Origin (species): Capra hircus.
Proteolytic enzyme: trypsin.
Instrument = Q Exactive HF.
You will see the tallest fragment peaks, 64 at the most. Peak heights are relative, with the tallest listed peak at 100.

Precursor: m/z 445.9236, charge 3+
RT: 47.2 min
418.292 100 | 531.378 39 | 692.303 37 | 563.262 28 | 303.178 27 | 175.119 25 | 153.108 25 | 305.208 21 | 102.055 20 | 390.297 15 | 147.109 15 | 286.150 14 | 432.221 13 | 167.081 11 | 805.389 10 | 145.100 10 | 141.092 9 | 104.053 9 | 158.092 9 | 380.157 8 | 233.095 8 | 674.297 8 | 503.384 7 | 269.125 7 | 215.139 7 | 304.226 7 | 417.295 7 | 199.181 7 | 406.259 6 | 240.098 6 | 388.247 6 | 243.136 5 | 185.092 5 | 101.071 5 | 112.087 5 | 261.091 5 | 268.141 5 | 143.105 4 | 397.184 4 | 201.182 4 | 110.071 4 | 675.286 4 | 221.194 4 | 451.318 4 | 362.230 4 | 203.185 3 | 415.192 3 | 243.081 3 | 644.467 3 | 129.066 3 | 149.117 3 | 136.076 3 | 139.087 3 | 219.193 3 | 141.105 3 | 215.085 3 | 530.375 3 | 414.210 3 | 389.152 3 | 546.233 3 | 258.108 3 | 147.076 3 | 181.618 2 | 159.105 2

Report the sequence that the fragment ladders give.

The precursor appears at m/z 445.9236 with charge 3+; its neutral mass is 1334.749 Da.

y ladder (C-terminus first), start = water + proton (19.018):
y1 175.119: +156.101 = R
y2 303.178: +128.059 = Q
y3 432.221: +129.043 = E
y4 563.262: +131.041 = M
y5 692.303: +129.041 = E
y6 805.389: +113.086 = L/I
End of the y ladder to MH+: 530.37 = tentatively L/I + L/I, after taking off the terminal +304.21

b series, N-terminal residue first, counted from a proton (1.007):
b1 418.292: +417.285 = L/I with the terminal +304.21
b2 531.378: +113.086 = L/I
b3 644.467: +113.089 = L/I

The matched peptide reads (itraq8)-LLIEMEQR and has a calculated mass of 1334.753 Da. The mass differences alone cannot distinguish L from I.

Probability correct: 0.99
Interpreted peaks: y(1) 175.119, y(2) 303.178, y(3) 432.221, y(4) 563.262, y(5) 692.303, y(6) 805.389, b(1) 418.292, b(2) 531.378, b(3) 644.467, y(1)-17 158.092, y(2)-17 286.150, y(3)-18 414.210, y(3)-17 415.192, y(4)-17 546.233, y(5)-18 674.297, a(2) 503.384, int. IE-28 215.139, int. EM-28 233.095, int. EQ-18 240.098, int. EM-18 243.081, int. IE 243.136, int. EQ 258.108, int. EM 261.091, int. MEQ 389.152, Imm-Q 101.071, Imm-E 102.055, Imm-M 104.053, Imm-R-17 112.087